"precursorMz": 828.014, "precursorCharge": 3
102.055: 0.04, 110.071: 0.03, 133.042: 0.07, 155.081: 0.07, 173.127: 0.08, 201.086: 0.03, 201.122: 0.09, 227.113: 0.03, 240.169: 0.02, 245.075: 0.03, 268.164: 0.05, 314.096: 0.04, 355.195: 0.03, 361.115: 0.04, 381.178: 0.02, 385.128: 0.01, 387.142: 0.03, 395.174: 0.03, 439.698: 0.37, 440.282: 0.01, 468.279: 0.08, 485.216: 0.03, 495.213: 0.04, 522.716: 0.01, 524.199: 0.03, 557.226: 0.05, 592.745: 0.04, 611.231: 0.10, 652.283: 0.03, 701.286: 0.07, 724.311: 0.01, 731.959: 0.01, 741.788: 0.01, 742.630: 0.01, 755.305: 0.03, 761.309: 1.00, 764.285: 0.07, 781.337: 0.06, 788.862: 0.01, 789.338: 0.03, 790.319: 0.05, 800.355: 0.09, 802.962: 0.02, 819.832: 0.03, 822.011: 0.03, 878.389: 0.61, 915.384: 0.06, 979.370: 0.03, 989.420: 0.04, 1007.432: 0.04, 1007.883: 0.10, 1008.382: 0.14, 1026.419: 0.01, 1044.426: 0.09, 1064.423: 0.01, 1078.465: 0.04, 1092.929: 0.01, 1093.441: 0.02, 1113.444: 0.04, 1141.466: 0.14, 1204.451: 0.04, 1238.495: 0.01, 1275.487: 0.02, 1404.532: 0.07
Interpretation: LSPGLGC[+57.0215]TDVDEC[+57.0215]AEPGLSHC[+57.0215]HA 0.99
PTMs: carbamidomethylation on C7, carbamidomethylation on C13 and carbamidomethylation on C21
Formula: C100H156N30O38S3
Calculated mass: 2481.0359 Da
Intensity explained: 80%
Backbone bonds with an ion: 17 of 22
Protein: Uromodulin (UMOD, P07911)
Residues: 100-122
Taxon: Homo sapiens
Observed mass: 2481.020 Da
Residues the ladder does not order: C7-V10, D11-E12, H22-A23
Ion assignments:
102.055 Imm-E
110.071 Imm-H
133.042 Imm-C(cam)
155.081 internal-PG
173.127 a2
201.086 internal-AE
201.122 b2
227.113 y2
245.075 internal-DE
268.164 internal-PGL
355.195 b4
361.115 internal-EC[+57.0215]A
385.128 internal-SHC[+57.0215]
387.142 y3
439.698 y8^2+
440.282 a5
468.279 b5
485.216 internal-PGLGC[+57.0215]
495.213 y9-H2O^2+
524.199 y4
611.231 y5
652.283 internal-PGLSHC[+57.0215]
724.311 y6
741.788 y13^2+
761.309 y21^3+
781.337 y7
790.319 y22^3+
822.011 precursor-H2O^3+
878.389 y8
979.370 y17^2+
989.420 y9-H2O
1007.432 y9
1007.883 y18^2+
1008.382 y18^2+ isotope
1064.423 y19^2+
1078.465 y10
1092.929 y20^2+
1141.466 y21^2+
1238.495 y11

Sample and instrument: Sample origin: Homo sapiens. The sample: material: urine. The method of fragmentation was HCD.